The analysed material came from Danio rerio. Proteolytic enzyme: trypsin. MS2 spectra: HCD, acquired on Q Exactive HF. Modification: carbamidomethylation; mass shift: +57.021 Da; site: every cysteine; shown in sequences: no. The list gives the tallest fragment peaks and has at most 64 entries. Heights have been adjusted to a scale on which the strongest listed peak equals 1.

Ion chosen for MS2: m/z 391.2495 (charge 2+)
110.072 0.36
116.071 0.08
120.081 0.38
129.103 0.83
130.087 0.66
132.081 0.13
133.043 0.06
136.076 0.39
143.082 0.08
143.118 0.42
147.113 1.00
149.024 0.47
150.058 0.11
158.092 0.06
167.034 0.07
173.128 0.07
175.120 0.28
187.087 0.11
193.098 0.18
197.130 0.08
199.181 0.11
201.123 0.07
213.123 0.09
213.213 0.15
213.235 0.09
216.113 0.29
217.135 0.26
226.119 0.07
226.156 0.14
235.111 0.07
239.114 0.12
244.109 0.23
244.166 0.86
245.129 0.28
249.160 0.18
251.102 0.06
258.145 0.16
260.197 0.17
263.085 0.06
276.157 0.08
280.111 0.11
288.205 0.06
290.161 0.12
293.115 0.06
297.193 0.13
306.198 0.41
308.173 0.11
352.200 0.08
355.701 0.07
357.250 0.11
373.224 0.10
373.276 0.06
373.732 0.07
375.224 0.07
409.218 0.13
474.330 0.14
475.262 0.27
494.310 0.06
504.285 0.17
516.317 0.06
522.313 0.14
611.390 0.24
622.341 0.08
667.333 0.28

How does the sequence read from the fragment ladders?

Neutral mass 780.484 Da (precursor m/z 391.2495, 2+).

y ions, from the C-terminus, starting at water plus a proton (19.018):
y1 147.113: +128.095 = K
y2 260.197: +113.084 = L/I
y4 474.330: +214.133 = a gap consistent with L/I + T
y5 611.390: +137.060 = H
Final y -> MH+: 170.10 = a gap consistent with A + V, or G + L/I

b series, N-terminal end first, starting from the mass of a proton (1.007):
b(n) 308.173: +307.166 = a gap, not read here
b(n) 409.218: +101.045 = T
Interval from the last b ion to the full peptide (MH+ less H2O): 354.26 = a gap, not read here

b 409.218 plus y 260.197 differs from the neutral mass plus two protons by 113.08 = L/I

Sequence with mass gaps: (170.10 Da)HTLLK. Read L as L or I.

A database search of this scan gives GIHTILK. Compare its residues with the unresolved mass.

The gap of 170.10 is GI, calculated 170.106.
Peptide mass: 780.486 Da (calculated).

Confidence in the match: fairly confident
Ion assignments:
- immonium H, 110.072
- y1-H2O, 129.103
- y1-NH3, 130.087
- a2, 143.118
- y1, 147.113
- y2, 260.197
- b3-H2O, 290.161
- y5-H2O^2, 297.193
- y5^2, 306.198
- b3, 308.173
- internal IHT, 352.200
- b4, 409.218
- y4, 474.330
- y5, 611.390